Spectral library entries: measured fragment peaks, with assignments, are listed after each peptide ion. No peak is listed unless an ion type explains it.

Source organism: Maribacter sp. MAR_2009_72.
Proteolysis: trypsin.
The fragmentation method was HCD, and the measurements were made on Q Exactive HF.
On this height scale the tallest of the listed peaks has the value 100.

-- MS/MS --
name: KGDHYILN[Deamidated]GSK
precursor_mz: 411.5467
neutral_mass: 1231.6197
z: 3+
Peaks
86.10, 100 imm(L/I)
110.07, 17 imm(H)
129.10, 37 y1-H2O
130.09, 13 y1-NH3
136.08, 68 imm(Y)
147.11, 17 y1
234.15, 6 y2
291.17, 24 y3
292.63, 7 b5-NH3++
388.18, 7 y4-H2O
406.19, 43 y4
421.18, 16 b4-NH3
438.21, 25 b4
501.27, 7 y5-H2O
519.28, 34 y5
584.24, 15 b5-NH3
601.27, 15 b5
632.36, 11 y6
Assignment confidence: 99%